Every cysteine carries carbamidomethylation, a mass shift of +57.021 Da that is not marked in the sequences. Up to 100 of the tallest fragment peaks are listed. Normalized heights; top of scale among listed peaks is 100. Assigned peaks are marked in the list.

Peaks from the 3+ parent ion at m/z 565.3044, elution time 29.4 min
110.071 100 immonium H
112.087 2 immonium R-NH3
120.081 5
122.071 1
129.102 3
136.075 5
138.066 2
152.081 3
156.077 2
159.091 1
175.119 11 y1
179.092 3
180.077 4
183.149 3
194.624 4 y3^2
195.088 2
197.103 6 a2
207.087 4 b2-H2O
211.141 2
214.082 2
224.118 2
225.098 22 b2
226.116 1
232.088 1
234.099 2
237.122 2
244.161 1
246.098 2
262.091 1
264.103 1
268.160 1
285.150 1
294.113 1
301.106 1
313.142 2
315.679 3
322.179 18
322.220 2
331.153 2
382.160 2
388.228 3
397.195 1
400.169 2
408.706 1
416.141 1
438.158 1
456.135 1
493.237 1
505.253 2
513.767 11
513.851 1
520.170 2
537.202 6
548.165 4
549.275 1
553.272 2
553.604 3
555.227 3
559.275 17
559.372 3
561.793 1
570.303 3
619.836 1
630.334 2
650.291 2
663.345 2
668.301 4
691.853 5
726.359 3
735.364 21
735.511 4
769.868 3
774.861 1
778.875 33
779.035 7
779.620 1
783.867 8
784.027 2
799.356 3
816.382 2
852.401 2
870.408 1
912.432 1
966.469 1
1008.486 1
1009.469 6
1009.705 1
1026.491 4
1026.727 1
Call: HSSGSVLPLGELEGRR
Probability correct: 60%
Lower-ranked matches: another sequence or form [40%]

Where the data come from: The biological material was derived from Homo sapiens. Sample details: material: urine; clinical group: healthy; extract: protein fraction (ultrafiltration retentate, digested); fraction: fraction 7-9; method: LC-MS/MS, Q Exactive. Frag. method: HCD.